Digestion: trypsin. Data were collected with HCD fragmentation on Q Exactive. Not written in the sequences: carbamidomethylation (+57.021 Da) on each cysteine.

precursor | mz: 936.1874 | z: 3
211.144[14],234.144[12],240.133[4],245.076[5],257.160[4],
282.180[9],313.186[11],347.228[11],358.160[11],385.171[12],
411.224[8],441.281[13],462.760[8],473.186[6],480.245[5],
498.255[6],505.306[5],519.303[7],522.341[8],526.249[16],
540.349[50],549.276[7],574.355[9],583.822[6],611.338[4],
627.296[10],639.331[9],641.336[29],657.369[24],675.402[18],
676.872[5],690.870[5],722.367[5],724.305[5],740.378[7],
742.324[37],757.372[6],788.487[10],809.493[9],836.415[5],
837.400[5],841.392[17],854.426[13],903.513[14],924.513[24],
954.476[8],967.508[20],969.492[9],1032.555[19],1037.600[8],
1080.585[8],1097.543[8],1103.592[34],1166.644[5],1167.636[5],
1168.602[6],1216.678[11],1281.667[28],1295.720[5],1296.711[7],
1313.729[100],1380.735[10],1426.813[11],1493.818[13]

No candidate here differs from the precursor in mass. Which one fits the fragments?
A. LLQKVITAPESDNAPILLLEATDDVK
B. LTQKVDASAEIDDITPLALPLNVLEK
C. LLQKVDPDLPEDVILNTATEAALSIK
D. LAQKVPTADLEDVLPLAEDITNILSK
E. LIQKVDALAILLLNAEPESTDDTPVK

Answer: D
For the b and y ions, the match counts are 1 for A, 1 for B, 2 for C, 27 for D and 1 for E.

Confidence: very strong
Interpreted peaks:
int(LP) 211.14
y2 234.14
int(ED) 245.08
int(QK) 257.16
int(PLA) 282.18
b3 313.19
y3 347.23
int(DLE) 358.16
int(PTAD) 385.17
int(PLAE) 411.22
b4 441.28
b9++ 462.76
int(DLED) 473.19
int(PTADL) 498.26
b10++ 519.30
b5-H2O 522.34
int(PLAED) 526.25
b5 540.35
y5 574.36
b11++ 583.82
int(PTADLE) 627.30
int(PLAEDI) 639.33
b12++ 641.34
y12++ 657.37
y6 675.40
b13++ 690.87
y7 788.49
b8 809.49
y8 903.51
b9 924.51
y9 1032.56
b10 1037.60
y10 1103.59
b11 1166.64
y11 1216.68
b12 1281.67
y12-H2O 1295.72
y12-NH3 1296.71
y12 1313.73
b13 1380.74
y13 1426.81
b14 1493.82